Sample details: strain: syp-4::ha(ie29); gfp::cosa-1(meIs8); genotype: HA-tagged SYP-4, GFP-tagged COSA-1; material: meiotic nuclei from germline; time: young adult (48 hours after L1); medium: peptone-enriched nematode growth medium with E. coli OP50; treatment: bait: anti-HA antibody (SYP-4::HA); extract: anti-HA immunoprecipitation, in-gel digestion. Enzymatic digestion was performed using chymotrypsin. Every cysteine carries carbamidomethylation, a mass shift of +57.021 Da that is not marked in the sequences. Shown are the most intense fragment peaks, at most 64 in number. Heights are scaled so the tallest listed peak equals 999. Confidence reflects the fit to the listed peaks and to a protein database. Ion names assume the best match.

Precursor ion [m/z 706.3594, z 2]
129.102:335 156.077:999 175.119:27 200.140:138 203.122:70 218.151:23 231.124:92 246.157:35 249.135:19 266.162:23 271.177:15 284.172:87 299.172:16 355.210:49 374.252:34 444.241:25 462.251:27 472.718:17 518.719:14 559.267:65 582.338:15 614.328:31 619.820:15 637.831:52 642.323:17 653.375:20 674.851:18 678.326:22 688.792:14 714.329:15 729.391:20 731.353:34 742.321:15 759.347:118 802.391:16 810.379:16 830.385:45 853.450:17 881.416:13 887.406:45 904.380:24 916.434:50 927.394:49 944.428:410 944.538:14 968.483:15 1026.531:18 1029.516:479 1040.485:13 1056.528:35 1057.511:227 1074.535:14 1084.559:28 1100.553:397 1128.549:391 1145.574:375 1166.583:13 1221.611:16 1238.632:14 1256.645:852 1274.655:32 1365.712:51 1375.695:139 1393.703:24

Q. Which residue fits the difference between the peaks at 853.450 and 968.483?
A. Gap of 115.033 observed, consistent with residue mass 115.027 for aspartate (D).

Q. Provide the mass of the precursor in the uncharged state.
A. 1410.704 Da. Working: subtract the proton mass 1.00728 from the m/z, then multiply by 2.

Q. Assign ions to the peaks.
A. 156.077 is y1 | 284.172 is y2 | 355.210 is y3 | 582.338 is y6 | 653.375 is y7 | 853.450 is y9 | 968.483 is y10 | 444.241 is b4 | 559.267 is b5 | 759.347 is b7 | 830.385 is b8 | 887.406 is b9 | 944.428 is b10 | 472.718 is b10^2+ | 1057.511 is b11 | 1128.549 is b12 | 1256.645 is b13 | 266.162 is y2-H2O | 742.321 is b7-NH3 | 927.394 is b10-NH3 | 1040.485 is b11-NH3 | 1238.632 is b13-H2O | 619.820 is b13-H2O^2+ | 203.122 is a2 | 731.353 is a7 | 802.391 is a8 | 916.434 is a10 | 1029.516 is a11 | 1100.553 is a12 | 200.140 is internal-AK | 299.172 is internal-AGGI

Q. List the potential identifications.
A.
  MVGRDAEAGGIAKH (confidence 99%)

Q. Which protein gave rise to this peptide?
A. Probable methylcrotonoyl-CoA carboxylase beta chain, mitochondrial (mccc-2, P34385), residues 453 to 466.

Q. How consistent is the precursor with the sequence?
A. The theoretical value, m/z 706.3592, yields a relative error of +0.3 ppm.

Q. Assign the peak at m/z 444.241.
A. The annotation at m/z 444.241 is b4, which stands for the first 4 residues (MVGR), charge 1+.